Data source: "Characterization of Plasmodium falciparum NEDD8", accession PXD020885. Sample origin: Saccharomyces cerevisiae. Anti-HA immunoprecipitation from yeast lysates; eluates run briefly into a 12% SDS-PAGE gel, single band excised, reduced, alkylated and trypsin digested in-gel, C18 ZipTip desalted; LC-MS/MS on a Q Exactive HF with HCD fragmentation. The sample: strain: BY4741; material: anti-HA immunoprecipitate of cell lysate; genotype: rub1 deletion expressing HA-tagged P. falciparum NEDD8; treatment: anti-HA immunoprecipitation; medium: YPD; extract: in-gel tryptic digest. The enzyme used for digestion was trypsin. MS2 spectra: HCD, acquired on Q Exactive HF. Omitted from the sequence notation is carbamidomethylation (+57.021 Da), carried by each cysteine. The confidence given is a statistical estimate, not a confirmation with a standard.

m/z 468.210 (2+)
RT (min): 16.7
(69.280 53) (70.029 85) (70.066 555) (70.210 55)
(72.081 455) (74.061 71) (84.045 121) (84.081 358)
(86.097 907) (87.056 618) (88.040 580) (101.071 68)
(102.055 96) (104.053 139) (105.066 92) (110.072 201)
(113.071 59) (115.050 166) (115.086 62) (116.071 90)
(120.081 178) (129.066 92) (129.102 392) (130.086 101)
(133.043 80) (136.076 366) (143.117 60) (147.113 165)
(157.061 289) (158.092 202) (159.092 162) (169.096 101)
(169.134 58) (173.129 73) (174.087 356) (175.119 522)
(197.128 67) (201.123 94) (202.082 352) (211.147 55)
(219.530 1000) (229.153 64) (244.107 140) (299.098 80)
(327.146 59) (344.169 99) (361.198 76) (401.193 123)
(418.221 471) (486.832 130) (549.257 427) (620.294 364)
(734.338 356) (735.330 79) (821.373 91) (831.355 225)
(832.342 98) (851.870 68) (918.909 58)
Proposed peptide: NSNAMGWR
Reliability: near certain, 99%
Modified residues: none
Bonds covered: 7 of 7
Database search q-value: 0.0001
Protein: Long-chain-fatty-acid--CoA ligase 1 (FAA1, P30624)
Residues: 55-62
Organism: Saccharomyces cerevisiae
Observed mass: 934.405 Da
Stretches of unproven order: none
Annotation:
175.12 → y1+
361.20 → y2+
418.22 → y3+
549.26 → y4+
620.29 → y5+
734.34 → y6+
821.37 → y7+
202.08 → b2+
158.09 → y1-NH3+
344.17 → y2-NH3+
401.19 → y3-NH3+
299.10 → b3-NH3+
87.06 → a1+
174.09 → a2+
104.05 → imm M
159.09 → imm W